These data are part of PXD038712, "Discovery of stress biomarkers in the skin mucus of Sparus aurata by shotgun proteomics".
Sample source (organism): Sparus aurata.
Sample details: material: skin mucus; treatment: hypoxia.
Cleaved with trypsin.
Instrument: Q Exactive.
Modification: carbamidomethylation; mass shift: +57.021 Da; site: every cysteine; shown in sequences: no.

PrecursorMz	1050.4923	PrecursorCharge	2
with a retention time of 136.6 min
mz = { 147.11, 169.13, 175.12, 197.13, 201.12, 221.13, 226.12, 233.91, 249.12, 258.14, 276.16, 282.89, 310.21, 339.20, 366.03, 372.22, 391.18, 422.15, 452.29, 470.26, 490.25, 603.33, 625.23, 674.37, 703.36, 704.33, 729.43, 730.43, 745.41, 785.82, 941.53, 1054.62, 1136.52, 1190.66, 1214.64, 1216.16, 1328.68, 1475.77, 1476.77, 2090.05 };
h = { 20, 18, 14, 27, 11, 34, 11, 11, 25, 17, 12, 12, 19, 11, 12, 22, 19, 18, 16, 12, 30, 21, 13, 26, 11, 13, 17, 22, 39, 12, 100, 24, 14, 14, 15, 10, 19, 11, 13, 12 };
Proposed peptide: TFTDCFNCLPVAAIVDEK (prob. 99%)
Modifications: only the fixed ones | Mass error: -0.2 ppm | Intensity explained: 70% | Bond coverage: 13 of 17 | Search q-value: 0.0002 | Measured neutral mass: 2098.970 Da | Order taken from the database: T1-F2, T3-C5, P10-V11
Annotated peaks:
* 147.11 = y1
* 169.13 = internal-PV-CO
* 197.13 = internal-PV
* 221.13 = a2
* 249.12 = b2
* 258.14 = y2-H2O
* 276.16 = y2
* 310.21 = internal-LPV
* 339.20 = internal-PVAA
* 391.18 = y3
* 422.15 = internal-CFN
* 452.29 = internal-PVAAI
* 490.25 = y4
* 603.33 = y5
* 625.23 = b5
* 674.37 = y6
* 745.41 = y7
* 941.53 = y9
* 1054.62 = y10
* 1214.64 = y11
* 1328.68 = y12
* 1475.77 = y13
* 1476.77 = y13 isotope